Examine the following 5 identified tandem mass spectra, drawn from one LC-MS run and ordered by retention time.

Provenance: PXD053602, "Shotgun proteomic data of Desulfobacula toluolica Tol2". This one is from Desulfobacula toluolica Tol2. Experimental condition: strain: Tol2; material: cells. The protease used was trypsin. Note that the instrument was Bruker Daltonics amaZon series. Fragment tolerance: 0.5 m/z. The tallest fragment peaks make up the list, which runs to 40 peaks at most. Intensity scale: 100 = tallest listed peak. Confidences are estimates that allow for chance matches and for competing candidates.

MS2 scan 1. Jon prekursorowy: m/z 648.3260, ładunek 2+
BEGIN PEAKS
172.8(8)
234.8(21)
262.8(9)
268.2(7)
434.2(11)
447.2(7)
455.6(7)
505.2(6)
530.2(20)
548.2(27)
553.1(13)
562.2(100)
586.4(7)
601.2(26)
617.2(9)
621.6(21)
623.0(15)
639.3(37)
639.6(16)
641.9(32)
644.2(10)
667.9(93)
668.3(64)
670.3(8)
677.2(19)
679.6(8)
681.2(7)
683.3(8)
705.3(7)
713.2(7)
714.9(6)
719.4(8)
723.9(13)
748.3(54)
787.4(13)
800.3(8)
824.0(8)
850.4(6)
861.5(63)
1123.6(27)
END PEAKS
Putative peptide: TAN(deam)FLANEMGVK
Probability correct: 85%
Lower-ranked matches: TANFLANEMGVK picked at isotope +1 (5%)
Annotated peaks under the best match: y4 = 434.2, y9(2+) = 505.2, b5-H2O = 530.2, b5 = 548.2, y10(2+) = 562.2, b6-H2O = 601.2, precursor-H2O(2+) = 639.3, y6 = 677.2, a7 = 705.3, y7 = 748.3, y8 = 861.5, y10 = 1123.6

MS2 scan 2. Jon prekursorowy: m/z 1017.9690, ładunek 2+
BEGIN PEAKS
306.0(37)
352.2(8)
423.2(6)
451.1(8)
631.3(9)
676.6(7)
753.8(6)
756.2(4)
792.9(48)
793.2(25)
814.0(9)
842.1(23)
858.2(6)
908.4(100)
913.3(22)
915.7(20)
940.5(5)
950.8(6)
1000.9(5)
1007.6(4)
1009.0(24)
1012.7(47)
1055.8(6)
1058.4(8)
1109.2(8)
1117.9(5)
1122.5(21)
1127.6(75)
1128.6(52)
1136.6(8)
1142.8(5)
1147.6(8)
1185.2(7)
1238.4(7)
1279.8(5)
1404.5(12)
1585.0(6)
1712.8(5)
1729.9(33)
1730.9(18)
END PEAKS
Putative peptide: GFFVPEHVVN(deam)GGYPLDMR
Probability correct: 99%
Annotated peaks: y2 = 306.0, b3 = 352.2, a4 = 423.2, b4 = 451.1, y5 = 631.3, y14(2+) = 792.9, y8 = 908.4, b8 = 913.3, y16(2+) = 915.7, precursor-H2O(2+) = 1009.0, b9 = 1012.7, y10 = 1122.5, b10 = 1127.6, b10 iso1 = 1128.6, b13 = 1404.5, y14 = 1585.0, b16-NH3 = 1712.8, b16 = 1729.9, b16 iso1 = 1730.9

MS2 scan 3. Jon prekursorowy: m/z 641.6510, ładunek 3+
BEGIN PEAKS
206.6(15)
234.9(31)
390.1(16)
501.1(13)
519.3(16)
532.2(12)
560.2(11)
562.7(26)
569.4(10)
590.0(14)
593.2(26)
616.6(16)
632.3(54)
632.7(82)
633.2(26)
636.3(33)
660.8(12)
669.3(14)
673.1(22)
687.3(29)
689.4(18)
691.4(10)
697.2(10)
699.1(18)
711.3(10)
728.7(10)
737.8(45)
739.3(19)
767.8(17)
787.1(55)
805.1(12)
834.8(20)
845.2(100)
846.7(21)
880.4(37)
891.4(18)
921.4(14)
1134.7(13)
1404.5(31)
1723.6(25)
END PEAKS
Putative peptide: YADVEDEVKELIEN(deam)GAK
Probability correct: 90%
Annotated peaks: b2 = 234.9, y4 = 390.1, y5-H2O = 501.1, y5 = 519.3, b5-H2O = 560.2, b10(2+) = 590.0, y6 = 632.3, y12(2+) = 673.1, y13-H2O(2+) = 728.7, y13(2+) = 737.8, b13(2+) = 767.8, y14(2+) = 787.1, y15(2+) = 845.2, y16(2+) = 880.4, b8 = 921.4, b12 = 1404.5

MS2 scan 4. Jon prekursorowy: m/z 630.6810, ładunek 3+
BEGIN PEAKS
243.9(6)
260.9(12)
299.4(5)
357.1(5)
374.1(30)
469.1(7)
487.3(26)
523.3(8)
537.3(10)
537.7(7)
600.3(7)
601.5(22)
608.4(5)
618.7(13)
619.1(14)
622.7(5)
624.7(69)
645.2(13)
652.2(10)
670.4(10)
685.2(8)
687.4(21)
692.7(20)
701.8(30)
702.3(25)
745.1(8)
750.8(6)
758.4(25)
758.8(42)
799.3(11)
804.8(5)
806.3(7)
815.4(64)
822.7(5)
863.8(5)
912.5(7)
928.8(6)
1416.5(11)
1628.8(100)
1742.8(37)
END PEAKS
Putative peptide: DKDLVFELLESLLLNK picked at isotope +1
Probability correct: 99%
Annotated peaks: y2 = 260.9, y3-NH3 = 357.1, y3 = 374.1, y4-H2O = 469.1, y4 = 487.3, b9(2+) = 537.3, y5 = 600.3, b10(2+) = 601.5, precursor-H2O(3+) = 624.7, b11(2+) = 645.2, y6-NH3 = 670.4, y6 = 687.4, b12-H2O(2+) = 692.7, b12(2+) = 701.8, b13(2+) = 758.8, y7-NH3 = 799.3, b14(2+) = 815.4, y8-NH3 = 912.5, b14 = 1628.8, b15 = 1742.8

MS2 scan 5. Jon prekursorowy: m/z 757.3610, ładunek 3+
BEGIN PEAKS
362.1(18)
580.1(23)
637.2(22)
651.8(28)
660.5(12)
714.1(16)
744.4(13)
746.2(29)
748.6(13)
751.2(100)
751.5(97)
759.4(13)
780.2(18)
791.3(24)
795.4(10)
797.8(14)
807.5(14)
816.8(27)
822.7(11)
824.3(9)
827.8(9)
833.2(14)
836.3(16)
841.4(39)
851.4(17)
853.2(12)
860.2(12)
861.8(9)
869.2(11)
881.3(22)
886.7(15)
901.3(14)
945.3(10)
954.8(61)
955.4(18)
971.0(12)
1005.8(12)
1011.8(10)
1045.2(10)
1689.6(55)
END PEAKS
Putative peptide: HWLAANMSGEAFLGFGAFNTK picked at isotope +1
Probability correct: 85%
Lower-ranked matches: another sequence or form (15%)
Annotated peaks: y3 = 362.1, y5 = 580.1, y6 = 637.2, y12(2+) = 651.8, precursor-H2O(3+) = 751.2, b15(2+) = 816.8, b7 = 824.3, b16-H2O(2+) = 836.3, y8 = 841.4, y17(2+) or b17(2+) = 881.3, b18-H2O(2+) = 945.3, b18(2+) = 954.8, b19(2+) = 1011.8, b16 = 1689.6